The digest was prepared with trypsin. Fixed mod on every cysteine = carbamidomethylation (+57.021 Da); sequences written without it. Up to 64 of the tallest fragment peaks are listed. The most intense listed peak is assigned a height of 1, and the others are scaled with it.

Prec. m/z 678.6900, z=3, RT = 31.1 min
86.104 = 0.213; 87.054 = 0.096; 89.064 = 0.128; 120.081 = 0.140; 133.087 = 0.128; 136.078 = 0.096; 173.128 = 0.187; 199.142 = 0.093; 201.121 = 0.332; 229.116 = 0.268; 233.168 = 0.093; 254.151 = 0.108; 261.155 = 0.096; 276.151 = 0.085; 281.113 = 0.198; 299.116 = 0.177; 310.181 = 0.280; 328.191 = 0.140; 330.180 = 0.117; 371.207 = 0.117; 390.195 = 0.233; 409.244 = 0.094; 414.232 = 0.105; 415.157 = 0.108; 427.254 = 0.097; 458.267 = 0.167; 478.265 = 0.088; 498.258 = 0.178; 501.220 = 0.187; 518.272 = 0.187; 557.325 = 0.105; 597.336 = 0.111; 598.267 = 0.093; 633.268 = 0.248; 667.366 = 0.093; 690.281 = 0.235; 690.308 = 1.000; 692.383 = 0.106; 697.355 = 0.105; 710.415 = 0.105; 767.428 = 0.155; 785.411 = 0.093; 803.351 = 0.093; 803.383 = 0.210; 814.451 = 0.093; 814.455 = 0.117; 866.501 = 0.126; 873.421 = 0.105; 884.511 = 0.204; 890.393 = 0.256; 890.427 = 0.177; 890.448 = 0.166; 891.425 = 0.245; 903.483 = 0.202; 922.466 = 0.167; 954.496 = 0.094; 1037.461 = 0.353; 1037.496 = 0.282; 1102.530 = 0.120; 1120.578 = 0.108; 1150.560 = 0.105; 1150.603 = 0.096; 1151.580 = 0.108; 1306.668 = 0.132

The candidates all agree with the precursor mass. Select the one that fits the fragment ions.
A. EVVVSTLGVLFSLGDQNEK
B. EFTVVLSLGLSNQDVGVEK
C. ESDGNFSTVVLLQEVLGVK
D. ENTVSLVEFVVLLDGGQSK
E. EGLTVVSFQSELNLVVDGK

A (EVVVSTLGVLFSLGDQNEK).

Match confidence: very high
Annotated peaks: 87.054 imm(N), 120.081 imm(F), 199.142 VV internal, 201.121 a2+, 229.116 b2+, 276.151 y2+, 310.181 b3-H2O+, 328.191 b3+, 390.195 y3+, 409.244 b4-H2O+, 415.157 GDQN internal, 427.254 b4+, 597.336 b6-H2O+, 690.308 y6+, 710.415 b7-H2O+, 767.428 b8-H2O+, 803.383 y7+, 866.501 b9-H2O+, 884.511 b9+, 890.427 y8+, 903.483 y17++, 1037.496 y9+, 1150.560 y10+, 1306.668 y12+